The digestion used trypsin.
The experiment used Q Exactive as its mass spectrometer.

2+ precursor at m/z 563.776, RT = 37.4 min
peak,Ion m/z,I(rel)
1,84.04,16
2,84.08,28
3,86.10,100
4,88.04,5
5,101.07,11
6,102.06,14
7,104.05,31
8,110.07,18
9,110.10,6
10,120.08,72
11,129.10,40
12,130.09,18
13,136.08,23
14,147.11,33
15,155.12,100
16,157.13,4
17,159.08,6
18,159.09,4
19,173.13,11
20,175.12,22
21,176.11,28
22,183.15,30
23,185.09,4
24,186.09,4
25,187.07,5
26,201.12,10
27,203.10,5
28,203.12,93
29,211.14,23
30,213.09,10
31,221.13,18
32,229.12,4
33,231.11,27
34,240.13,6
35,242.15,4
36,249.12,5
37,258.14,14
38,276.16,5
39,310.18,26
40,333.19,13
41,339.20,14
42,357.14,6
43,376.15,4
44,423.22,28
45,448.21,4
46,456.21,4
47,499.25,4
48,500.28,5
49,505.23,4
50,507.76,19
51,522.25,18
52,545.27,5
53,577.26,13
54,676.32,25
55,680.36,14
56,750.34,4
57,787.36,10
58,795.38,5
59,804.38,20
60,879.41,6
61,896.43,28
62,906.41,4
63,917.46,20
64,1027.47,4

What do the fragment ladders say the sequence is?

The precursor appears at m/z 563.776 with charge 2+; its neutral mass is 1125.537 Da.

y series, C-terminal residue first, counted from water plus a proton (19.018):
y1 147.11: +128.09 = K
y2 276.16: +129.05 = E
y3 423.22: +147.06 = F
y ion 680.36: +257.14 = possibly E + K, or R + T (order not shown)
y ion 795.38: +115.02 = D
y ion 896.43: +101.05 = T
y ion 1027.47: +131.04 = M
Remainder from the last y ion to MH+: 99.07 = V

The steps fix VMTD<257.14>FEK, where a mass stands for residues that they leave open.

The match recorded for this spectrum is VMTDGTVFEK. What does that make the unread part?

Gap 257.14 -> GTV (257.138)
Its calculated mass is 1125.538 Da, and the precursor gives 1125.537.

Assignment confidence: 0.99
Peaks accounted for:
147.11  y1
276.16  y2
423.22  y3
680.36  y6
795.38  y7
896.43  y8
1027.47  y9
231.11  b2
129.10  y1-H2O
130.09  y1-NH3
258.14  y2-H2O
879.41  y8-NH3
505.23  y9-H2O++
203.12  a2
84.04  imm(E-H2O)
84.08  imm(K-NH3)
88.04  imm(D)
102.06  imm(E)
104.05  imm(M)
120.08  imm(F)
Likely co-fragmented peptide: LPLQVEDASR, charge 2, m/z 564.31; its peaks: y1 175.12, b2 211.14, y3 333.19, y4 448.21, y5 577.26, y6 676.32, y7 804.38, y8 917.46